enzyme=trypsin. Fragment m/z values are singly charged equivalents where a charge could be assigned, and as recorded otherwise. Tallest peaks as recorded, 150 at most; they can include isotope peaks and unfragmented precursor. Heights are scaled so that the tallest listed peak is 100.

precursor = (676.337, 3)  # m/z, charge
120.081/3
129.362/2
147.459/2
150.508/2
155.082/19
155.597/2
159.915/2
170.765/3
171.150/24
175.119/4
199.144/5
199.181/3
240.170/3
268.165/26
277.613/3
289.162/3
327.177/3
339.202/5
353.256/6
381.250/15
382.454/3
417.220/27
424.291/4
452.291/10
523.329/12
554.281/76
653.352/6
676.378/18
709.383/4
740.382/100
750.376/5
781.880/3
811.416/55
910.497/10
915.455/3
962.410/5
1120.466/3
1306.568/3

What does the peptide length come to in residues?
It contains 21 residues.

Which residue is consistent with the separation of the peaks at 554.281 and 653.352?
Between the peaks lies a gap of 99.071, matching valine (V), for which the residue mass is 99.068.

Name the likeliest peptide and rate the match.
VVPGLLAAGEASC(+47.98)ASVHGANR
Conf.: 0.90

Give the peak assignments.
155.082 -> int. PG; 171.150 -> a2; 175.119 -> y1; 199.144 -> b2; 268.165 -> int. PGL; 289.162 -> y2; 327.177 -> y6++; 381.250 -> int. PGLL; 417.220 -> y4; 554.281 -> y5; 653.352 -> y6; 740.382 -> y7; 811.416 -> y8; 962.410 -> y9

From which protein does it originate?
Succinate dehydrogenase [ubiquinone] flavoprotein subunit, mitochondrial (LOC118271964, A0A9R0D881, Spodoptera frugiperda), residues 423 to 443; the same sequence is also encoded elsewhere (other genes: 1).

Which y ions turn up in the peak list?
y1, y2, y4, y5, y6, y7, y8 and y9.

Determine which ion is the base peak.
The signal at m/z 740.382 is annotated y7: the last 7 residues (SVHGANR), charge 1+.